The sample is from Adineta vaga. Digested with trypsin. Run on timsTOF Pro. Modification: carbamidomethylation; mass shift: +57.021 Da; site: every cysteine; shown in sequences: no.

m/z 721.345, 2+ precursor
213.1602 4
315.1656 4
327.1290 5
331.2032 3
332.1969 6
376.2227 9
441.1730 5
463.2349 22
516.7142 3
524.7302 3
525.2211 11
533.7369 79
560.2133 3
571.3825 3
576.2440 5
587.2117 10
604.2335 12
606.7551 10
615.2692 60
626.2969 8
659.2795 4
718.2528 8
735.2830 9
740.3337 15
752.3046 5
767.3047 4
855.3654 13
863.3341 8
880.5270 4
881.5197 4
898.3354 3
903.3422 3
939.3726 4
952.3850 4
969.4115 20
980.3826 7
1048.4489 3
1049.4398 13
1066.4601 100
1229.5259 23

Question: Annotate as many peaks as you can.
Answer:
y3: 332.20
y4: 463.23
y5: 626.30
y6: 740.33
y7: 855.37
y8: 969.41
y9: 1066.46
y9++: 533.74
y10: 1229.53
y10++: 615.27
b2: 213.16
b3: 376.22
y3-NH3: 315.17
y8-NH3: 952.39
y9-H2O: 1048.45
y9-NH3: 1049.44
y9-H2O++: 524.73
y9-NH3++: 525.22
y10-NH3++: 606.76
int(PND): 327.13
int(PNDN): 441.17
int(PNDNY): 604.23

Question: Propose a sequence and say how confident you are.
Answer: VLYPNDNYMQGK
Certainty: high

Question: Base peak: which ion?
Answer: At m/z 1066.4601 the ion is y9, which denotes the last 9 residues (PNDNYMQGK), charge 1+.

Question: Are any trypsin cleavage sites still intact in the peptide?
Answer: No.

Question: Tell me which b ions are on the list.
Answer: b2 and b3.